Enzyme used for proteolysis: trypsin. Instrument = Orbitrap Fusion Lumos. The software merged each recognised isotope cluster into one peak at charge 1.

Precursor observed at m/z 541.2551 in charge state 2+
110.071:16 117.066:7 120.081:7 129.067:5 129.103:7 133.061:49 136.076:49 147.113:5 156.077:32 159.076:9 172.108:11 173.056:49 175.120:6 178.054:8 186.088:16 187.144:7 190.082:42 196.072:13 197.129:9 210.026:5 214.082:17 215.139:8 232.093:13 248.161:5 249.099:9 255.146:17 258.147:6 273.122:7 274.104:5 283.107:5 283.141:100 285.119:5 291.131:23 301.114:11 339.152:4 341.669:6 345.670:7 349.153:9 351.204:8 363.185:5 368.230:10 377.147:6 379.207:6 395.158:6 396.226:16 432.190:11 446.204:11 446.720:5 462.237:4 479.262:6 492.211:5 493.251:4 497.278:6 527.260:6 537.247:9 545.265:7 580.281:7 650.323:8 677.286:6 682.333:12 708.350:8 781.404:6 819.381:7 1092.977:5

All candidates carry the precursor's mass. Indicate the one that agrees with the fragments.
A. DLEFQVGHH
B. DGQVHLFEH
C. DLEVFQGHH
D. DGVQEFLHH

B, sequence DGQVHLFEH. Match counts for b and y ions: 1 for A, 11 for B, 1 for C and 4 for D.

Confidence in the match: almost certain, 99%
Assigned peaks: b2 = 173.056, y1 = 156.077, immonium H = 110.071, y5 = 682.333, b3 = 301.114, y3 = 432.190, b5 = 537.247, b6 = 650.323, y4 = 545.265, immonium F = 120.081, a3 = 273.122, y5++ = 341.669, y6 = 781.404, y4-H2O = 527.260, y7-NH3++ = 446.720, b3-H2O = 283.107, y2 = 285.119